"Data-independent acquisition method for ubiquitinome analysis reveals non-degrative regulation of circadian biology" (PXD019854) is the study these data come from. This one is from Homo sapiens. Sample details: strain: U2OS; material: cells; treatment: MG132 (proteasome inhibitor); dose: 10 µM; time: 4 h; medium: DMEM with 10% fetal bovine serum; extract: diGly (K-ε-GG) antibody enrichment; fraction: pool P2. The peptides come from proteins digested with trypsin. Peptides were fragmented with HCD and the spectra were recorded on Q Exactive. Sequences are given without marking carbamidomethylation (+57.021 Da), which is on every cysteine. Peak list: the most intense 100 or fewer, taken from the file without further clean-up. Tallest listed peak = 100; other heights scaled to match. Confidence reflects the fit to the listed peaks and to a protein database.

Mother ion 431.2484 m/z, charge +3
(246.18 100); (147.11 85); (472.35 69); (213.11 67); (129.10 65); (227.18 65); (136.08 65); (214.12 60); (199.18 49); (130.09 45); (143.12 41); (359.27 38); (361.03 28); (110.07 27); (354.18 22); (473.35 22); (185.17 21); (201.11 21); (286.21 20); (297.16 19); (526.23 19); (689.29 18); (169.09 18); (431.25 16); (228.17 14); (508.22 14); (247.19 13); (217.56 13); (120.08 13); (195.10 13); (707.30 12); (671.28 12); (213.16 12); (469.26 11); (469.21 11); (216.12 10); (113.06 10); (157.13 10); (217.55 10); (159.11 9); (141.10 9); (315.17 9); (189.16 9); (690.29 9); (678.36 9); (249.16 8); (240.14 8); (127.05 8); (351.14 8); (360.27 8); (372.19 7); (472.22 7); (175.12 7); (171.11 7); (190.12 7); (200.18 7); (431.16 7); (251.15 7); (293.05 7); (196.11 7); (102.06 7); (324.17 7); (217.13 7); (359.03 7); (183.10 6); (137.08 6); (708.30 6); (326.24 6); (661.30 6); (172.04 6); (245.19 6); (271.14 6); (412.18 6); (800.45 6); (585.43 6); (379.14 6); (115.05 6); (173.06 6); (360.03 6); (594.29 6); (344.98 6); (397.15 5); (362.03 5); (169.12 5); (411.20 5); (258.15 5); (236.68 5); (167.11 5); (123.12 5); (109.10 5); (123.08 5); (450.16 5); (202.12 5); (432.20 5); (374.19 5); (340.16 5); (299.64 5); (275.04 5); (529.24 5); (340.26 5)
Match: EK[GG]GDYILIVK
Certainty: 0.99
Elemental formula: C59H98N14O18
Theoretical neutral mass: 1290.7184 Da
Mass error: +3.9 ppm
Explained intensity: 43%
Cleavages seen: 6 of 9
Source protein: Filamin-C (FLNC, Q14315)
Organism: Homo sapiens
Residues whose order the peaks leave open: E1-K2, G3-Y5
Interpreted peaks: 102.06 a_1; 129.10 y_1-H2O; 130.09 y_1-NH3; 136.08 imm Y; 137.08 imm Y iso1; 147.11 y_1; 228.17 y_2-H2O; 236.68 y_4++; 246.18 y_2; 247.19 y_2 iso1; 326.24 LIV internal; 340.26 ILI internal; 354.18 b_2-H2O; 359.27 y_3; 360.27 y_3 iso1; 372.19 b_2; 411.20 b_3-H2O; 412.18 b_3-NH3; 431.25 precursor+++; 472.35 y_4; 473.35 y_4 iso1; 526.23 b_4-H2O; 585.43 y_5; 689.29 b_5-H2O; 690.29 b_5-H2O iso1; 707.30 b_5; 708.30 b_5 iso1